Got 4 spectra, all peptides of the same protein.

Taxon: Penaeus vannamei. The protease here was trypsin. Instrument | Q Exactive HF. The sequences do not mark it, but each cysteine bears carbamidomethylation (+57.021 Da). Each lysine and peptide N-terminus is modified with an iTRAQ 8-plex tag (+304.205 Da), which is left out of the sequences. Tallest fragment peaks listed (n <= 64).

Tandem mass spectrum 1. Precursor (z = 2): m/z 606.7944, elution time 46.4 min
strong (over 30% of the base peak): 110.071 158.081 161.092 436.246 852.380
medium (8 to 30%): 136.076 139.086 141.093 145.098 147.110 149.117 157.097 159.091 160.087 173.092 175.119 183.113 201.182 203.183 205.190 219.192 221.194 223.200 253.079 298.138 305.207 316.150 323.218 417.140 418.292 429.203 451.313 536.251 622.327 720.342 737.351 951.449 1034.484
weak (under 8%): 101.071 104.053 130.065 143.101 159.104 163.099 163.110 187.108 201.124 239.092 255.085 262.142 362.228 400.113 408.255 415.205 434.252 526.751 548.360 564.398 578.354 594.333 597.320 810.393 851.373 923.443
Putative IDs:
1. MWDDVTAA [0.99]
Fragment matches:
104.053 → imm M
159.091 → imm W
161.092 → y2+
262.142 → y3+
298.138 → int(DVT-H2O)
316.150 → int(DVT)
408.255 → a1+
417.140 → int(WDD)
436.246 → b1+
594.333 → a2+
622.327 → b2+
737.351 → b3+
852.380 → b4+
951.449 → b5+
1034.484 → b6-H2O+

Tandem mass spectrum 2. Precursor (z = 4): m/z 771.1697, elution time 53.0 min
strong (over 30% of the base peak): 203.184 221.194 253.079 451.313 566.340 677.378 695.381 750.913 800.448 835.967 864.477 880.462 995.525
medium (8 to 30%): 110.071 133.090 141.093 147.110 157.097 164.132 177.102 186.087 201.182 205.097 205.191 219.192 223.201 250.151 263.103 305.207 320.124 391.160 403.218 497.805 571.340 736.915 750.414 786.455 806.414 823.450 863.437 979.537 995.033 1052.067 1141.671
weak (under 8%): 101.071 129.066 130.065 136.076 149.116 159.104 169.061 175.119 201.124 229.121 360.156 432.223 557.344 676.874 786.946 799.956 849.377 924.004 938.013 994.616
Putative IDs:
1. KEQFPDFVAGFDLVGQEDK [0.99]
Fragment matches:
101.071 → imm Q
129.066 → int(AG)
157.097 → int(VG)
177.102 → int(GF-CO)
186.087 → int(GQ)
205.097 → int(GF)
263.103 → int(DF)
320.124 → int(GFD)
360.156 → int(FPD)
391.160 → int(AGFD)
403.218 → y4-H2O++
432.223 → y5-NH3++
451.313 → y1+
497.805 → b3++
566.340 → y2+
571.340 → b4++
677.378 → b6++
695.381 → y3+
750.913 → b7++
800.448 → b8++
806.414 → y4-NH3+
823.450 → y4+
835.967 → b9++
863.437 → y5-NH3+
864.477 → b10++
880.462 → y5+
938.013 → b11++
979.537 → y6+
994.616 → b3+
995.525 → b12++
1052.067 → b13++
1141.671 → b4+

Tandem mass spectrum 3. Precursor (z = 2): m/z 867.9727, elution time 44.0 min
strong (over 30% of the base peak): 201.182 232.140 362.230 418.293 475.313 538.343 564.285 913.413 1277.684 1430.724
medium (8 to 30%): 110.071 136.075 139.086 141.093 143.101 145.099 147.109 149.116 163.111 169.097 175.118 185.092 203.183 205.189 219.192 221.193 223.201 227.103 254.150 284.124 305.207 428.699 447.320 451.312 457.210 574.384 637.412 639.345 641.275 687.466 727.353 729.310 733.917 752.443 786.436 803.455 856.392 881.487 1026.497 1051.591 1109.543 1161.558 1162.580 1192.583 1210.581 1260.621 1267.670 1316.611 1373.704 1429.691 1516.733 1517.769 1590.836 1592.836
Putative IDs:
1. GIVLYRPAYESY [0.98]
Fragment matches:
136.075 → imm Y
362.230 → b1+
447.320 → a2+
475.313 → b2+
574.384 → b3+
687.466 → b4+
729.310 → y6+
733.917 → b10++
1161.558 → y9+
1260.621 → y10+
1373.704 → y11+

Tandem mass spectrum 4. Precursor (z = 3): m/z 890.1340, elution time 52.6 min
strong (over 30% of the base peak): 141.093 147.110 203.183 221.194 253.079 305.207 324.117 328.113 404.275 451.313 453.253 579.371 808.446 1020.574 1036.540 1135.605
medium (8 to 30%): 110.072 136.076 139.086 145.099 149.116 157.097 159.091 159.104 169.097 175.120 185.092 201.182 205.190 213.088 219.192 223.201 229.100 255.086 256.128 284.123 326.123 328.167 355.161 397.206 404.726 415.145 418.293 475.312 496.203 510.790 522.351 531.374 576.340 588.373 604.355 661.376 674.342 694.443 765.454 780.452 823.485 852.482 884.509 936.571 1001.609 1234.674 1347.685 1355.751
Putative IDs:
1. VAEGFPMVVSPDDPASWGAK [0.99]
Fragment matches:
157.097 → int(SP-CO)
159.091 → imm W
169.097 → int(PA)
185.092 → int(SP)
213.088 → int(PD)
229.100 → int(PM)
256.128 → int(PAS)
284.123 → int(DPA)
328.113 → int(PDD)
328.167 → int(PMV)
404.275 → b1+
415.145 → int(SPDD)
451.313 → y1+
453.253 → y6-H2O++
475.312 → b2+
496.203 → int(PDDPA)
510.790 → y7++
522.351 → y2+
579.371 → y3+
604.355 → b3+
661.376 → b4+
674.342 → y10++
765.454 → y4+
780.452 → a5+
808.446 → b5+
852.482 → y5+
1020.574 → y7+
1036.540 → b7+
1135.605 → b8+
1234.674 → b9+
1347.685 → y10+

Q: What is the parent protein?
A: Adenosine deaminase (C7M84_016424, A0A3R7LX68).

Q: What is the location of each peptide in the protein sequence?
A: GIVLYRPAYESY (28-39), MWDDVTAA (114-121), KEQFPDFVAGFDLVGQEDK (125-143), VAEGFPMVVSPDDPASWGAK (243-262).

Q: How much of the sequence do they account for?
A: covered=59; length=322 residues; coverage=18%